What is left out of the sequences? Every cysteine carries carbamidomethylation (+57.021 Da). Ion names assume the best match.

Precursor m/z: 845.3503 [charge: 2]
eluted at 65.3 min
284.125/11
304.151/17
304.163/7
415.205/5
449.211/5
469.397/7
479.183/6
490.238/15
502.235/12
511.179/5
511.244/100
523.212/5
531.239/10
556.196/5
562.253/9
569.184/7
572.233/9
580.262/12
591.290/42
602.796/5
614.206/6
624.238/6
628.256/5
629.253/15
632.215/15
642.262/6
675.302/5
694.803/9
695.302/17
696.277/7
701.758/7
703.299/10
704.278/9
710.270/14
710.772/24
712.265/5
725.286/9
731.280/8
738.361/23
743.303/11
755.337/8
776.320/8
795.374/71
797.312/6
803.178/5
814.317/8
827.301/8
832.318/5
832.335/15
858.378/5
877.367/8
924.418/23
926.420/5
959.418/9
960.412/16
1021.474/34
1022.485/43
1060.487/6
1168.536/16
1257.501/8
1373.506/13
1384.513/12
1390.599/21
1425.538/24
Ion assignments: 304.151 y3, 562.253 y5-H2O, 580.262 y5, 614.206 b7-H2O, 632.215 b7, 731.280 b8, 814.317 b9-H2O, 832.335 b9, 858.378 y7, 959.418 y8, 1257.501 b12
Candidate peptides:
  ADDGGDTVTFMFESPT (confidence 90%)
Modified residues: none | Theoretical neutral mass: 1688.6876 Da | Mass error: -0.9 ppm | Share of listed intensity explained: 13% | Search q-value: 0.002 | Protein match: Proliferating cellular nuclear antigen 1 (PCNA, Q9M7Q7) | Location: 92-107 | Protein's organism: Arabidopsis thaliana | Termini: one end was not made by the enzyme | Order not shown by the fragments: A1-T7, F10-M11, S14-T16

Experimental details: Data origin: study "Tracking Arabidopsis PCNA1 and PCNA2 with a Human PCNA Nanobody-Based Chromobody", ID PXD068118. The sample originates from Arabidopsis thaliana. Conditions of this sample: material: flower buds; genotype: pPCNA1-PCNA1-TagRFP expressing; treatment: pull-down with RFP-Trap; extract: formaldehyde cross-linked RFP-Trap immunoprecipitate. The peptides come from proteins digested with trypsin. The instrument was timsTOF Pro 2.